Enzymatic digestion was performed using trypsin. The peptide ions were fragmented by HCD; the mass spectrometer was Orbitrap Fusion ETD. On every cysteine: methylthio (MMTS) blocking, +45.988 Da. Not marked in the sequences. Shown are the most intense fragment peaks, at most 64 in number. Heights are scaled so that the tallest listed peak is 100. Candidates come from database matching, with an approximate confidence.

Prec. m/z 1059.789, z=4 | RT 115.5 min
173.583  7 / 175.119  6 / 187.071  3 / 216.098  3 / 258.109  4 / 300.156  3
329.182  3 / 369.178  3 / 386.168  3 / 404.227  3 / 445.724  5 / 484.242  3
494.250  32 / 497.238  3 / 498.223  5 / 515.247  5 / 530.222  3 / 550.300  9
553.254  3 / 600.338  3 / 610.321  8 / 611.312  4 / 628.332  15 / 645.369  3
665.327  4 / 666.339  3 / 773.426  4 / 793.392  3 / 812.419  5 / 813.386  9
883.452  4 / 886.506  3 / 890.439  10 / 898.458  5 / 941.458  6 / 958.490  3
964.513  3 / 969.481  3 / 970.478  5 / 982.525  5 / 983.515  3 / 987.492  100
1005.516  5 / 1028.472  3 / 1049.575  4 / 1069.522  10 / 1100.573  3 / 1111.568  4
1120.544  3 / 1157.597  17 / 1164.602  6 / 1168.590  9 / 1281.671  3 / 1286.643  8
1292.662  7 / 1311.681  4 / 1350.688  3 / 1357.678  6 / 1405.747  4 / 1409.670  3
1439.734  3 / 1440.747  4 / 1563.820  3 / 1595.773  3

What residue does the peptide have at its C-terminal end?
Arginine [R].

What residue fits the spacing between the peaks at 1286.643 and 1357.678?
The spacing of 71.035 matches alanine (A), whose residue mass is 71.037.

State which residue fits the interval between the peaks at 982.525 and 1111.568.
Gap: 129.043 | Match: glutamate (E) | Residue mass: 129.043

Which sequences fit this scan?
QSLGELPGTVESLQEQVLSLLSQDQAQAEGLPPQDFLDR
Chance of being right: 0.99
Competing matches: none in contention

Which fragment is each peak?
y1+	175.119
GE internal	187.071
b2+	216.098
QE internal	258.109
LGE internal	300.156
b3+	329.182
b4-NH3+	369.178
QEQ internal	386.168
y7++	445.724
PGTVE internal	484.242
y8++	494.250
b5-H2O+	497.238
b5-NH3+	498.223
b5+	515.247
y4+	550.300
a6+	600.338
b6-H2O+	610.321
b6+	628.332
y5+	665.327
y6+	793.392
b9+	883.452
y7+	890.439
b10-H2O+	964.513
y8-H2O+	969.481
b10+	982.525
y8+	987.492
y9+	1100.573
b11+	1111.568
y10+	1157.597
y11+	1286.643
b13+	1311.681
y12+	1357.678
b14+	1439.734
b14+ isotope	1440.747

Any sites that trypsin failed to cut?
Count: 0.

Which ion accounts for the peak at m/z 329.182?
m/z 329.182: b3+, the first 3 residues (QSL), charge 1+.